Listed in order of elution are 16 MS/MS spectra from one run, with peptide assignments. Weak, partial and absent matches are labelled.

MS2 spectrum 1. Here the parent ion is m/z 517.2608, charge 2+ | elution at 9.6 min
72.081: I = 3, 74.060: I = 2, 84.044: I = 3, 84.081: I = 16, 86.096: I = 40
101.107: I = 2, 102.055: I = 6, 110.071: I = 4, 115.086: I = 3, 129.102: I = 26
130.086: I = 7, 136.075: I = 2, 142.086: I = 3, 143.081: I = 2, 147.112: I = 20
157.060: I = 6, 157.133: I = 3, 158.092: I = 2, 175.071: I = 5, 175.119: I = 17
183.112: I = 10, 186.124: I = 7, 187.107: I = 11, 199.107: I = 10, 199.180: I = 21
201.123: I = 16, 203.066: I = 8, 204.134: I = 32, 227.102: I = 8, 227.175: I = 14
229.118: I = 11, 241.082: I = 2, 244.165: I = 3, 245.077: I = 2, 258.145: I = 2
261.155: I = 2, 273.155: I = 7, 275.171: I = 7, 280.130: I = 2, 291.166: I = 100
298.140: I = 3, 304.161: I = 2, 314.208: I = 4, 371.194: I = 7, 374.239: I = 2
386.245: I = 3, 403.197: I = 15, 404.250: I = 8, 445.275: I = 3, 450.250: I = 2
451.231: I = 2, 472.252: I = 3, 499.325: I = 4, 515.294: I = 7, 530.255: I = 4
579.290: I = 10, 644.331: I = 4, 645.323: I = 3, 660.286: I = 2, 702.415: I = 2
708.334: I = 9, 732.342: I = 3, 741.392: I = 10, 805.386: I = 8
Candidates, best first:
1. SDEK(+58.01)AAVAGK	0.75
Identified fragments:
- y2, 204.134
- y1-H2O, 129.102
- y1, 147.112
- immonium K-NH3, 84.081
- y2-NH3, 187.107
- b2, 203.066
- y1-NH3, 130.086
- y3, 275.171
- y2-H2O, 186.124
- immonium E, 102.055
- a2, 175.071
- immonium E-H2O, 84.044
- immonium V, 72.081
- y5, 445.275
- y4, 374.239
- immonium K, 101.107
- y7, 702.415
- y3-NH3, 258.145
- b6, 660.286

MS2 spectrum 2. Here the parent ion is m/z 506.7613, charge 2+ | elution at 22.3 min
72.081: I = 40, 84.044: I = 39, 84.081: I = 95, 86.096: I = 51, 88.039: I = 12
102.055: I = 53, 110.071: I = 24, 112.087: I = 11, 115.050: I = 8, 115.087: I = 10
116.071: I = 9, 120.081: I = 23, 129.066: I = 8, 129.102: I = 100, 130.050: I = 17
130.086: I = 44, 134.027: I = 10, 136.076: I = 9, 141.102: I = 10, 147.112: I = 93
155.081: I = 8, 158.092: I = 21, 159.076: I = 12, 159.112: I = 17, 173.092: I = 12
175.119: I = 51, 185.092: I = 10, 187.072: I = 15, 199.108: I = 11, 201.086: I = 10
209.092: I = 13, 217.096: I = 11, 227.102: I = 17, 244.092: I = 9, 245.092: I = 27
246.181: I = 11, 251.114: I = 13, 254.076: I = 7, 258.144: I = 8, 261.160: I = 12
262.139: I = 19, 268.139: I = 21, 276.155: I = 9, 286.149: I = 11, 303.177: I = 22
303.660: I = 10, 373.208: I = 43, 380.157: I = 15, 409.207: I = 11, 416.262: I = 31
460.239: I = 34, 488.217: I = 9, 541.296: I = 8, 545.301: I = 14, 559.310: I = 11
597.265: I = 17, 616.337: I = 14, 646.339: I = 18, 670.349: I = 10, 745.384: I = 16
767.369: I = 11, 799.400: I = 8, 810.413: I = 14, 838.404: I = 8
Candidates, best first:
1. E(-18.01)REAELGAR	0.85
Formula: C41H69N15O15
Bond coverage: 7 of 8
Residues the ladder does not order: E1-R2
Identified fragments:
- immonium E, 102.055
- y1, 175.119
- immonium L/I, 86.096
- a1, 84.044
- y4, 416.262
- y3, 303.177
- b2, 268.139
- y1-NH3, 158.092
- b5, 597.265
- y7, 745.384
- b3-NH3, 380.157
- y6, 616.337
- y5, 545.301
- a8, 810.413
- b2-NH3, 251.114
- b7, 767.369
- y3-NH3, 286.149
- immonium R-NH3, 112.087
- b8, 838.404

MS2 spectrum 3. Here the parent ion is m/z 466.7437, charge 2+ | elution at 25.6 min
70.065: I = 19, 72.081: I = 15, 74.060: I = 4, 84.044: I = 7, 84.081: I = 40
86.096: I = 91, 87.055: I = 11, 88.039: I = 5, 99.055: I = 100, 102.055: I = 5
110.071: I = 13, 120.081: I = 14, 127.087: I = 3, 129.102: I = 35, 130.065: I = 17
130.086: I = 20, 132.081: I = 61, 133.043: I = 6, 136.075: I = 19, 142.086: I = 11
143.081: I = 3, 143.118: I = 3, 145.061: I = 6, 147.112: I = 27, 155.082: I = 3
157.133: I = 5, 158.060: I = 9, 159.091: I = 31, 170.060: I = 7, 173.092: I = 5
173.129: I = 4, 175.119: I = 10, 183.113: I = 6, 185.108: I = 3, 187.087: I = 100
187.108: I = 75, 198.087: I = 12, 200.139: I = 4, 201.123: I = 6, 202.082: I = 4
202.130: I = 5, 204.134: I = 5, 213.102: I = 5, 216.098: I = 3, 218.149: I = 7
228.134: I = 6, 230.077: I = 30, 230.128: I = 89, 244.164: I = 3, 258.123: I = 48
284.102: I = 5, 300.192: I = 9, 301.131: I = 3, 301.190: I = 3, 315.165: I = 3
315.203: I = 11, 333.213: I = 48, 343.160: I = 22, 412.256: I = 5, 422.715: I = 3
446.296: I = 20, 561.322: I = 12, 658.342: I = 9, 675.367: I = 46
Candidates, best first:
1. AWNDIK(+58.01)K	0.75
Identified fragments:
- immonium L/I, 86.096
- a2, 230.128
- b2, 258.123
- y2, 333.213
- y5, 675.367
- immonium K-NH3, 84.081
- y1-H2O, 129.102
- immonium W, 159.091
- y1, 147.112
- int NDI, 343.160
- y1-NH3, 130.086
- y3, 446.296
- y4, 561.322
- immonium N, 87.055
- y2-H2O, 315.203
- y5-NH3, 658.342
- immonium D, 88.039
- y6-NH3++, 422.715

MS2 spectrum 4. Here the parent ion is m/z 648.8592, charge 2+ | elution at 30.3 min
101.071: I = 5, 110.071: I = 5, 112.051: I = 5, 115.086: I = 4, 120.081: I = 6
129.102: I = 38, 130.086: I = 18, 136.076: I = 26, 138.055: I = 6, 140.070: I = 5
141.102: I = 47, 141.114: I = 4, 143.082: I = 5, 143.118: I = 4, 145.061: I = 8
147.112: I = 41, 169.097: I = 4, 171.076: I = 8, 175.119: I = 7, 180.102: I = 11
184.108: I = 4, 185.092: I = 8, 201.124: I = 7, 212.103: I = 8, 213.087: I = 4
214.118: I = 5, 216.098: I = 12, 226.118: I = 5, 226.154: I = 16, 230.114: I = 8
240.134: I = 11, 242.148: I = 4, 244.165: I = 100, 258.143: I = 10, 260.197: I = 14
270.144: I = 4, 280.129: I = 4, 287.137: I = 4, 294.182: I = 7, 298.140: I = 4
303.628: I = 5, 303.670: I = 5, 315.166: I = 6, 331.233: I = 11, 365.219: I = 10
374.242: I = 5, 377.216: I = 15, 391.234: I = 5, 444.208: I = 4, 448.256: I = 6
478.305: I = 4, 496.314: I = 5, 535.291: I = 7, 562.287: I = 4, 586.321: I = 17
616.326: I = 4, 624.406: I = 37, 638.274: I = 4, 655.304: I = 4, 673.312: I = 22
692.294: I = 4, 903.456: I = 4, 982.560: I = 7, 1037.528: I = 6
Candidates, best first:
1. K(+57.02)EETQPPVALK	0.65
2. KE(+57.02)ETQPPVALK	0.10
The peaks do not settle the modification site.
Identified fragments for the leading candidate:
- y1, 147.112
- y1-H2O, 129.102
- y6, 624.406
- b5, 673.312
- y1-NH3, 130.086
- y2, 260.197
- y3, 331.233
- int PPVA, 365.219
- y9, 982.560
- int PPV, 294.182
- b2, 315.166
- b9, 1037.528
- immonium Q, 101.071
- int PPVAL, 478.305
- b5-H2O, 655.304
- b2-NH3, 298.140
- b3, 444.208

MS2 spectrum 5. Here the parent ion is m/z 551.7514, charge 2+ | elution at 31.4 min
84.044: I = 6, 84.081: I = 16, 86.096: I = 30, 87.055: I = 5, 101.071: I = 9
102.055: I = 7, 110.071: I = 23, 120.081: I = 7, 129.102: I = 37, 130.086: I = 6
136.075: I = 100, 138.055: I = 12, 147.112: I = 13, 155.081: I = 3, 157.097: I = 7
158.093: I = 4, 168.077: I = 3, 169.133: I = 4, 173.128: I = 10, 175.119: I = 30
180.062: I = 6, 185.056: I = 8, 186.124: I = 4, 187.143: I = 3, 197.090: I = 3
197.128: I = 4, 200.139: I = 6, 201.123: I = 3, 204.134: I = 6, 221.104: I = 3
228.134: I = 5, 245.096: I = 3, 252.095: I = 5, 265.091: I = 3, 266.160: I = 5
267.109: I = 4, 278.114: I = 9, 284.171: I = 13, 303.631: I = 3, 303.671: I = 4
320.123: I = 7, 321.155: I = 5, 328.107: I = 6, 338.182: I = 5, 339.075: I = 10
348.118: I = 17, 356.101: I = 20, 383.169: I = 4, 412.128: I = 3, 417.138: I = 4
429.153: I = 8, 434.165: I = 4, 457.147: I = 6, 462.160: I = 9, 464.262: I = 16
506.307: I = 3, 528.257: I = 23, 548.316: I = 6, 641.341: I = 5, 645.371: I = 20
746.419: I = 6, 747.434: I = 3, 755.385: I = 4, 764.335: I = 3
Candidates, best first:
1. SN(-17.03)YNLPM(+15.99)HK	0.70
Identified fragments:
- immonium Y, 136.075
- y1-H2O, 129.102
- immonium L/I, 86.096
- immonium H, 110.071
- y4, 528.257
- b3, 348.118
- y4-CH4SO, 464.262
- immonium K-NH3, 84.081
- y1, 147.112
- y2, 284.171
- int YN, 278.114
- b4, 462.160
- b2, 185.056
- a3, 320.123
- y1-NH3, 130.086
- int NL-CO, 200.139
- y2-H2O, 266.160
- immonium N, 87.055
- int NL, 228.134
- y5, 641.341
- y6, 755.385
- a4, 434.165
- int PM(+15.99), 245.096

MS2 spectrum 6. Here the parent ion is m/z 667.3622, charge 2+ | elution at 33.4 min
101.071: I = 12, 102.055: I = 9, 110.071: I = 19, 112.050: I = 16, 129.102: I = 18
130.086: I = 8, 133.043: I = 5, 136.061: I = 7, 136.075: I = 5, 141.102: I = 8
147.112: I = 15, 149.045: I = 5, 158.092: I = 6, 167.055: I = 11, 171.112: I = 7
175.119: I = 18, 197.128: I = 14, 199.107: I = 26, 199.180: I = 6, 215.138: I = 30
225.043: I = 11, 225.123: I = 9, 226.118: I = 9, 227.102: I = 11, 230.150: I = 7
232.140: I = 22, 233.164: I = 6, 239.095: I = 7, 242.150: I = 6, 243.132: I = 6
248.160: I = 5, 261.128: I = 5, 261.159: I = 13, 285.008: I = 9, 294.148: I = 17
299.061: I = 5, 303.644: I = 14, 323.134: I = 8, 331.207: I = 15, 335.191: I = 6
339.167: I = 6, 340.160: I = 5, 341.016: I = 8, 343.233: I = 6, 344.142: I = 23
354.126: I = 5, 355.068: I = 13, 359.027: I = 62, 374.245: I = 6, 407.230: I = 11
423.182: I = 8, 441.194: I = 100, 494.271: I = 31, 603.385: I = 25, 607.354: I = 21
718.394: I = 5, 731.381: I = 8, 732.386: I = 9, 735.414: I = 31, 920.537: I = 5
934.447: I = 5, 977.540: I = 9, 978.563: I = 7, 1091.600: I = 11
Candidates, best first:
1. ELNGK(+57.02)QIYVGR	0.90
Formula: C58H96N18O18
Bond coverage: 9 of 10
Residues the ladder does not order: E1-L2
Identified fragments:
- y6, 735.414
- y4, 494.271
- a2, 215.138
- y2, 232.140
- y5, 607.354
- y1, 175.119
- y3, 331.207
- immonium Q, 101.071
- y9, 1091.600
- y8, 977.540
- a1, 102.055
- b2-H2O, 225.123
- b3-H2O, 339.167
- b2, 243.132
- y1-NH3, 158.092
- immonium Y, 136.075
- y6-NH3, 718.394
- y7, 920.537

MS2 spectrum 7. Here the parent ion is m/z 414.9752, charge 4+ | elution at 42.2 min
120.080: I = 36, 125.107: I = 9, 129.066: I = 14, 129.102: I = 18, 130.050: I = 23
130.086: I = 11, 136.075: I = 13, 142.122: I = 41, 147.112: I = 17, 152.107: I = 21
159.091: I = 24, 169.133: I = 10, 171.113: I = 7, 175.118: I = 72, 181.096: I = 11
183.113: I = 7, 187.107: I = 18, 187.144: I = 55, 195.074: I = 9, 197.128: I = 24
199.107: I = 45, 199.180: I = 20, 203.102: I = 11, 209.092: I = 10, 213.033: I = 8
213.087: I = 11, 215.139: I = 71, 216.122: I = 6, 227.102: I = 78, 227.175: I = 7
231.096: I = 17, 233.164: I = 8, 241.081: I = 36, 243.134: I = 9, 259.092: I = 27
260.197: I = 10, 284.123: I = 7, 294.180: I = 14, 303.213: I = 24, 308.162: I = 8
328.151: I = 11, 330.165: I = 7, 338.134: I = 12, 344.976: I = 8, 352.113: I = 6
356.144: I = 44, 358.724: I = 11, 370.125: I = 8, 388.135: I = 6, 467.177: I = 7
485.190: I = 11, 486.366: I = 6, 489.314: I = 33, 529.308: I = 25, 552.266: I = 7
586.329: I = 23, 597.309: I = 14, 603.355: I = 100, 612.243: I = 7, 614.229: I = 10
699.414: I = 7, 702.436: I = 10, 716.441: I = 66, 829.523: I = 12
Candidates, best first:
1. LTPEEEEILNK(+58.01)KR	0.75
Identified fragments:
- y4, 603.355
- y1, 175.118
- b2, 215.139
- y5, 716.441
- a2, 187.144
- int PEE, 356.144
- y3, 489.314
- y2, 303.213
- b2-H2O, 197.128
- y4-NH3, 586.329
- b3-H2O, 294.180
- int PEE-H2O, 338.134
- y6, 829.523
- int TPE, 328.151
- y5++, 358.724
- int PEEE, 485.190
- int PEEEE, 614.229
- int EEE-H2O, 370.125
- y5-NH3, 699.414
- b5-H2O, 552.266
- int EEE, 388.135

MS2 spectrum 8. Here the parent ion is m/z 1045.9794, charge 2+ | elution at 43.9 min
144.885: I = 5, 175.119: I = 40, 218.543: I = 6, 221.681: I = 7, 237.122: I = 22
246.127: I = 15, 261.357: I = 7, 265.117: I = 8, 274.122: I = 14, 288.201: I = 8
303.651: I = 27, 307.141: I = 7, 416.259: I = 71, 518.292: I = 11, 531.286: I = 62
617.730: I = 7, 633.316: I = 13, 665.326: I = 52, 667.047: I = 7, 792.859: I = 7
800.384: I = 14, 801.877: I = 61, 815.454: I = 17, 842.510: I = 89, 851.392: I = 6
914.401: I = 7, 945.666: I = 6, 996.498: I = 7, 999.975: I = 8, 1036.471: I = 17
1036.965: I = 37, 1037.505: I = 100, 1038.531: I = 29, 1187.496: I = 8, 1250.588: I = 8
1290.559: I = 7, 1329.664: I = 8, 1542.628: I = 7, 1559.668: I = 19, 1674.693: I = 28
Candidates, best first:
1. C(+57.02)LVDASDTSQGRGPDDLQR selected as M+1	0.90
Formula: C82H136N28O34S
Bond coverage: 7 of 18
Residues the ladder does not order: C1-L2, V3-D4, A5-D7, T8-R12, G13-D15, L17-Q18
Identified fragments:
- y3, 416.259
- y4, 531.286
- y15++, 801.877
- y12++, 665.326
- y1, 175.119
- precursor-NH3++, 1036.965
- b16, 1674.693
- b15, 1559.668
- precursor-H2O++, 1036.471
- a2, 246.127
- y7, 800.384
- b2, 274.122
- y12, 1329.664
- y15-H2O++, 792.859
- y9-NH3, 996.498
- b15-NH3, 1542.628
- b12, 1290.559

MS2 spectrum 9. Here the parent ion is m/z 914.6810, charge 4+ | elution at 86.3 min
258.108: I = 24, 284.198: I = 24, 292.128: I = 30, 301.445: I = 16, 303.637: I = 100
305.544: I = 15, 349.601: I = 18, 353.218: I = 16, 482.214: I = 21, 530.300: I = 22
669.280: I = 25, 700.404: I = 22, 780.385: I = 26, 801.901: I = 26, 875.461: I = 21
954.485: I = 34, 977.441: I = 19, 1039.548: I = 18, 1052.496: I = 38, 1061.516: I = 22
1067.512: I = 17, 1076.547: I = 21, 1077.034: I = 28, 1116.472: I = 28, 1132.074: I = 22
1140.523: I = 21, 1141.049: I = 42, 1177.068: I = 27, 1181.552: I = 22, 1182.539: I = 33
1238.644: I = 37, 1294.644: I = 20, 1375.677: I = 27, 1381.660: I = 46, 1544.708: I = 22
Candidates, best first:
1. QEELDAM(+15.99)TQALQEQDSAFGAVHAQMHAAVGQLGR selected as M+2	0.55
Identified fragments:
- y12, 1238.644
- y19++, 954.485
- b10-NH3, 1116.472
- y13, 1375.677
- b6-NH3, 669.280
- b2, 258.108
- y5, 530.300
- y7, 700.404
- y17++, 875.461
- y10, 1039.548
- y21-NH3++, 1067.512

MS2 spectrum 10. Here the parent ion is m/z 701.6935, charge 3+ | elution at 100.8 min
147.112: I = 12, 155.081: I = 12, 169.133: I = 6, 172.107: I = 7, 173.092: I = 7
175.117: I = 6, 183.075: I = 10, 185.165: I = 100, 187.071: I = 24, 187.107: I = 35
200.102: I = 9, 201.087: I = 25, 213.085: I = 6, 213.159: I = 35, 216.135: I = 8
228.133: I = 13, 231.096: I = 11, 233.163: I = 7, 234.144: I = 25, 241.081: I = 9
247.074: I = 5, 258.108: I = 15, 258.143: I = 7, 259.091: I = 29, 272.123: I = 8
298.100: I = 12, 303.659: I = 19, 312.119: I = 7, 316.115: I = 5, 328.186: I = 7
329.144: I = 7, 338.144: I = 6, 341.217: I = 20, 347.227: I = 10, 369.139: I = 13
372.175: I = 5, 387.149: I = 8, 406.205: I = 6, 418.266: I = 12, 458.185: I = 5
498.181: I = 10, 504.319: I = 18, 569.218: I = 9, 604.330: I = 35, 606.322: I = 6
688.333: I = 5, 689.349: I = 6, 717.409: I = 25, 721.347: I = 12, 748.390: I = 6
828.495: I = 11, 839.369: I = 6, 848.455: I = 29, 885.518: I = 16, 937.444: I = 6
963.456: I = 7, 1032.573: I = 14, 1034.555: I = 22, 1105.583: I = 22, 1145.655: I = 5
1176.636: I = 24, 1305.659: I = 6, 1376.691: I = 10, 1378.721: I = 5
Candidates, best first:
1. IVQAEGEAEAAK(+58.01)MLGEALSK	0.75
Identified fragments:
- a2, 185.165
- y6, 604.330
- b2, 213.159
- y8, 848.455
- y2, 234.144
- y7, 717.409
- int AE, 201.087
- y11, 1176.636
- int EG, 187.071
- y10, 1105.583
- y9, 1034.555
- b3, 341.217
- int AEG, 258.108
- int VQ, 228.133
- int EGE-H2O, 298.100
- y4, 418.266
- y1, 147.112
- int AE-H2O, 183.075
- y13, 1376.691
- y3, 347.227
- int QA, 200.102
- int AEA, 272.123
- int AEGE, 387.149
- y2-H2O, 216.135
- int AE-CO, 173.092
- int QA-CO, 172.107
- int AK(+58.01), 258.143
- int QAE, 329.144
- y12, 1305.659
- y18-NH3++, 937.444
- int EGE, 316.115

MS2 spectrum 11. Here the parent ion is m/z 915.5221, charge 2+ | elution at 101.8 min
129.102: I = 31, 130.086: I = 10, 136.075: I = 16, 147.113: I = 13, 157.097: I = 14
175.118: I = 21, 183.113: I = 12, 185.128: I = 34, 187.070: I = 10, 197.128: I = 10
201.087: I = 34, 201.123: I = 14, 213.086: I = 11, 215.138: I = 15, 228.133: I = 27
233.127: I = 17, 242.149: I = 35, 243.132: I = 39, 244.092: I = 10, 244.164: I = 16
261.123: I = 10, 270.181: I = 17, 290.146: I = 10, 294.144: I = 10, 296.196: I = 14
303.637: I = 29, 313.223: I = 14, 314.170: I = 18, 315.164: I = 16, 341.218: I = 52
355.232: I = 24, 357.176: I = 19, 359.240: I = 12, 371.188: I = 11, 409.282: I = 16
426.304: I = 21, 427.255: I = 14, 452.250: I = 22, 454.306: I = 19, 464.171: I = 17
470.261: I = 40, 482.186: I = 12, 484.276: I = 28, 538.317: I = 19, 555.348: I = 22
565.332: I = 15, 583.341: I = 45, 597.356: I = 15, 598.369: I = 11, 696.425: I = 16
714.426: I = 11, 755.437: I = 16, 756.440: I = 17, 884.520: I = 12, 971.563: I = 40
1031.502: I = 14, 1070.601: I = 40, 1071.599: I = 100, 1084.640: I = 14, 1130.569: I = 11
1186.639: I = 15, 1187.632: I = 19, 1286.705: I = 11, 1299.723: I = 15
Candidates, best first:
1. ELNILIFQLNQEKPK selected as M+3	0.95
Formula: C84H139N21O24
Bond coverage: 9 of 14
Residues the ladder does not order: E1-L2, F7-Q8, N10-K13
Identified fragments:
- int LNI, 341.218
- b5, 583.341
- b4, 470.261
- b8, 971.563
- b2, 243.132
- y1-H2O, 129.102
- y4-NH3, 484.276
- y3-NH3, 355.232
- b4-H2O, 452.250
- a5, 555.348
- b3, 357.176
- b6, 696.425
- y2, 244.164
- b5-H2O, 565.332
- a2, 215.138
- b9, 1084.640
- y1, 147.113
- y1-NH3, 130.086

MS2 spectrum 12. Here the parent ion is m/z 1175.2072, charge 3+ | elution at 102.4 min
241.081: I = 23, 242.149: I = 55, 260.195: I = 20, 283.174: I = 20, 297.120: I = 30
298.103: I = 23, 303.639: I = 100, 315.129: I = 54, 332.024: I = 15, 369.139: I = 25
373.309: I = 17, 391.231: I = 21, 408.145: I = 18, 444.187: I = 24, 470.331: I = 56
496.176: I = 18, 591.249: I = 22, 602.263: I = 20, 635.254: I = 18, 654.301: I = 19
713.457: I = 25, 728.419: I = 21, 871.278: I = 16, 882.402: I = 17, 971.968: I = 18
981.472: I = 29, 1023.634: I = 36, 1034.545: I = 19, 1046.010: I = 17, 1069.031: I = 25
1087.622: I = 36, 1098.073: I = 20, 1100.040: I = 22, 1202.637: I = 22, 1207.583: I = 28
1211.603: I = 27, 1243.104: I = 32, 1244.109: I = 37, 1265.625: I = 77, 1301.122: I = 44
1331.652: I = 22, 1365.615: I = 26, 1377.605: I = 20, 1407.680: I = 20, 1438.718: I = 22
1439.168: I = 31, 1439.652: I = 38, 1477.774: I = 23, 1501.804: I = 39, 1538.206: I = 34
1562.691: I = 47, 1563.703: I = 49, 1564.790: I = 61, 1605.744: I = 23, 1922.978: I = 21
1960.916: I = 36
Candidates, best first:
1. GQEAGGFFEDASQYDENLSFQDM(+15.99)NLSRPLLK selected as M+1	0.85
Formula: C153H228N40O54S
Bond coverage: 11 of 30
Residues the ladder does not order: G1-E3, A4-D10, S12-Q13, Y14-L18, F20-Q21, M23-L25, S26-R27, P28-L29, L30-K31
Identified fragments:
- y13, 1564.790
- y4, 470.331
- b3, 315.129
- y9, 1087.622
- y21++, 1243.104
- b3-H2O, 297.120
- y20++, 1207.583
- b4-NH3, 369.139
- y6, 713.457
- y12, 1477.774
- b3-NH3, 298.103
- y10, 1202.637
- y18++, 1100.040
- y2, 260.195

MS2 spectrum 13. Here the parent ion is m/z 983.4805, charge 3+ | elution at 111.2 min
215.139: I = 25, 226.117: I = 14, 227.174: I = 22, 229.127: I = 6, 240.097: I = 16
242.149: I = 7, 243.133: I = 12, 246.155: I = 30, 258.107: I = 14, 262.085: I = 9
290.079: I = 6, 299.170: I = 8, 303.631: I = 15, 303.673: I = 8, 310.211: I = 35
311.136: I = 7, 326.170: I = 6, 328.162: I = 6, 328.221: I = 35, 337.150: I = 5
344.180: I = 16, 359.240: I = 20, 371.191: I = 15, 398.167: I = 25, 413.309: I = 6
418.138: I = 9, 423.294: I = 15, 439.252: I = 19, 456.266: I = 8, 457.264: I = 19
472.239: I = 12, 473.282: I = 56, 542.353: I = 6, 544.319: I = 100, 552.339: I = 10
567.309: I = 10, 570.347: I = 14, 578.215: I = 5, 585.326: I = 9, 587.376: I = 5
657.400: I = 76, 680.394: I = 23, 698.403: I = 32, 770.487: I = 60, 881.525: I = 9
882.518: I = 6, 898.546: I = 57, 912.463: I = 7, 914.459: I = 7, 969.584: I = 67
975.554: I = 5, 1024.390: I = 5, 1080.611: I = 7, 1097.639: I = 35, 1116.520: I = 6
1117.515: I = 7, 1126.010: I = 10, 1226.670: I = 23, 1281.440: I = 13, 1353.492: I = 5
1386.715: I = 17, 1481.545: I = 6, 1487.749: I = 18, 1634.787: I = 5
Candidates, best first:
1. LLTLEQPQGDSMM(+15.99)TC(+57.02)EQAQLLANLAR selected as M+1	0.80
2. LLTLEQPQGDSM(+15.99)MTC(+57.02)EQAQLLANLAR selected as M+1	0.15
The peaks do not settle the modification site.
Identified fragments for the leading candidate:
- y5, 544.319
- y6, 657.400
- y9, 969.584
- y7, 770.487
- y8, 898.546
- y4, 473.282
- b3, 328.221
- y10, 1097.639
- b3-H2O, 310.211
- b6, 698.403
- y2, 246.155
- int LT, 215.139
- int PQGD, 398.167
- y11, 1226.670
- b6-H2O, 680.394
- b2, 227.174
- y3, 359.240
- int LTLE, 457.264
- y13, 1487.749
- y12, 1386.715
- int EQ-H2O, 240.097
- int TLE, 344.180
- int LEQ, 371.191
- b4-H2O, 423.294
- int QP, 226.117
- int EQ, 258.107
- b5, 570.347
- int LE, 243.133
- int TLEQ, 472.239
- b5-H2O, 552.339
- int TC(+57.02), 262.085
- int C(+57.02)EQ, 418.138
- y8-NH3, 881.525
- int LAN, 299.170
- int QL, 242.149
- y10-NH3, 1080.611
- int TLE-H2O, 326.170
- y2-NH3, 229.127
- a5, 542.353
- int QAQ, 328.162
- int C(+57.02)E, 290.079
- y20-H2O++, 1116.520
- y14, 1634.787

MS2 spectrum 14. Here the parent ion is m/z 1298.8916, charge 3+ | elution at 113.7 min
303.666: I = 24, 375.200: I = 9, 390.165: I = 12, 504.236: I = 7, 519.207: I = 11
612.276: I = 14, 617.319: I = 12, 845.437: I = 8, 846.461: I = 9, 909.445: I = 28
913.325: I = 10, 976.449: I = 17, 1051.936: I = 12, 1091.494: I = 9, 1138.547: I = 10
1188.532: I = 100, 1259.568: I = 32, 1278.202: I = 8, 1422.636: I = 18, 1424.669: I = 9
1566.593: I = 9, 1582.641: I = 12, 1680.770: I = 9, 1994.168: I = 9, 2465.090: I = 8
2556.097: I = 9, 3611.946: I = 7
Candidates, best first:
1. SYLSGEEVEDDLDLVGAPEYEC(+57.02)YAPDTEELEAER selected as M+2	0.90
Formula: C166H246N38O68S
Bond coverage: 10 of 33
Residues the ladder does not order: S1-L12, D13-E21, T27-E29, A32-R34
Identified fragments:
- y10, 1188.532
- y11, 1259.568
- y12, 1422.636
- y8, 976.449
- y13, 1582.641
- y5, 617.319
- int PEY, 390.165
- int PEYE, 519.207
- y9, 1091.494
- y22, 2556.097
- y3, 375.200
- y4, 504.236

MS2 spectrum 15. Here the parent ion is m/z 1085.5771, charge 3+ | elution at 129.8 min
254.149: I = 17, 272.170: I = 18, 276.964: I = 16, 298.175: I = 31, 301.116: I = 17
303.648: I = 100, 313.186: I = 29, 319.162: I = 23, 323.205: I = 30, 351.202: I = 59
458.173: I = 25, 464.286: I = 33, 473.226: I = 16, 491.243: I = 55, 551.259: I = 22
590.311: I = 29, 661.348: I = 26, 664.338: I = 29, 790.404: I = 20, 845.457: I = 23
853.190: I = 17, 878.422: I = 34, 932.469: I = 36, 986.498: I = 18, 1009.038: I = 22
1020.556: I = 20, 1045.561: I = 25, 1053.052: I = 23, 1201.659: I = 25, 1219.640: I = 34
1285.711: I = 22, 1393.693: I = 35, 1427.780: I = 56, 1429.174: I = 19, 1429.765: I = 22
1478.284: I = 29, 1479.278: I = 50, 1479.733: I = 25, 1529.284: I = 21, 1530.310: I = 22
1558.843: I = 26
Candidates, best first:
1. VPTPC(+57.02)EALATLRPVQLIGGEQTLFAVTADGK selected as M+2	0.45
2. VPTPC(+57.02)EALATLRPVQ(+0.98)LIGGEQTLFAVTADGK selected as M+1	0.15
Deamidation and a 13C precursor both add about 1 Da.
Identified fragments for the leading candidate:
- y5, 491.243
- y14, 1393.693
- b3, 298.175
- y28++, 1478.284
- y6, 590.311
- y7, 661.348
- int PC(+57.02)EA, 458.173
- y3, 319.162
- y27++, 1429.765
- y8-H2O, 790.404
- y5-H2O, 473.226

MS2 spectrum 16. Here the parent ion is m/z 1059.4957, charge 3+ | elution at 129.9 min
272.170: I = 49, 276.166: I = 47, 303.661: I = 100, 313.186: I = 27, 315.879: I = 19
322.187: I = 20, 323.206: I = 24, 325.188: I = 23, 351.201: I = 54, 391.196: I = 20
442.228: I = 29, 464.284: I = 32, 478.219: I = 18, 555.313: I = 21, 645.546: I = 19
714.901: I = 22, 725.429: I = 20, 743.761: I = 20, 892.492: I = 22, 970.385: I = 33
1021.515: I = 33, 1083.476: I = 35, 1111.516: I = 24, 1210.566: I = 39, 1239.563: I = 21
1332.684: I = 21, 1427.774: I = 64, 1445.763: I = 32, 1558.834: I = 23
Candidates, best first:
1. EIAQLAVSWQATAYASEDGVLTEAM(+15.99)MDTR selected as M+3	0.60
2. EIAQLAVSWQATAYASEDGVLTEAMM(+15.99)DTR selected as M+3	0.25
The peaks do not settle the modification site.
Identified fragments for the leading candidate:
- y2, 276.166
- y9, 1083.476
- y8, 970.385
- b4, 442.228
- int IAQ, 313.186
- b5, 555.313
- y11, 1239.563
- b7, 725.429
- y3, 391.196

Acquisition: Species in the dataset: Caenorhabditis elegans and Homo sapiens. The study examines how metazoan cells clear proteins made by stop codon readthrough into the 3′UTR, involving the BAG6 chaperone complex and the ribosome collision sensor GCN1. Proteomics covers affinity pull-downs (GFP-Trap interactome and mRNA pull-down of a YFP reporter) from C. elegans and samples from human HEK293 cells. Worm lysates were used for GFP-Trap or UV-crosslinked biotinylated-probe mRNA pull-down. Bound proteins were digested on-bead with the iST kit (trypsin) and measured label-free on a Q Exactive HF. Proteins were subjected to digestion with trypsin. MS instrument: Q Exactive HF | fragmentation: HCD.